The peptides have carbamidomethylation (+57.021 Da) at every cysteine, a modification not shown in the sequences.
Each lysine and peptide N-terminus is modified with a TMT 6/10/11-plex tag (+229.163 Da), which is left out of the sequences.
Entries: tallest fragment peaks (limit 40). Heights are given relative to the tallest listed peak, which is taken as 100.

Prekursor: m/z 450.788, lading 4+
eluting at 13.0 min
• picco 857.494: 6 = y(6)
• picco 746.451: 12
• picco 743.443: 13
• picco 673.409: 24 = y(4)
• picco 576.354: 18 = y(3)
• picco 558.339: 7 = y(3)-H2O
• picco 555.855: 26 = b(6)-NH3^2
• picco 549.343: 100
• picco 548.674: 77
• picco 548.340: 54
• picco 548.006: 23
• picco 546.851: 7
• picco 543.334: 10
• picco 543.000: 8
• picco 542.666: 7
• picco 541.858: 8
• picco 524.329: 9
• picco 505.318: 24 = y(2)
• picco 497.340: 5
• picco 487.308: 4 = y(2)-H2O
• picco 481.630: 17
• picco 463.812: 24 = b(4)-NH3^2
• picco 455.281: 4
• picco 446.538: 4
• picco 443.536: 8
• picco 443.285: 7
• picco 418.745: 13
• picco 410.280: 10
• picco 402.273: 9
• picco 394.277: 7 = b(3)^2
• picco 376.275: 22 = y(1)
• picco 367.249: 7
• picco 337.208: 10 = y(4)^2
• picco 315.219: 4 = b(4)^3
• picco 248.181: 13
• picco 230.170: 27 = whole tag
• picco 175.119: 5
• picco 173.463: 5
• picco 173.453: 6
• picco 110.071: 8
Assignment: SIKRPSPAEK (confidence 0.99)
Modifications: only the fixed ones | Monoisotopic mass: 1799.1238 Da | Bonds covered: 6 of 9 | Protein: Echinoderm microtubule-associated protein-like 4 (EML4, Q9HC35) | Protein positions: 171-180 | Organism: Homo sapiens

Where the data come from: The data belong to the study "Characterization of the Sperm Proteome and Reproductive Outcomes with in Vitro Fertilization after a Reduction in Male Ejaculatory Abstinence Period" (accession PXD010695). The material is from Homo sapiens. Sample details: material: sperm from semen; clinical group: normal. Digestion protease: trypsin. Spectra were acquired by HCD fragmentation; the instrument was Orbitrap Fusion.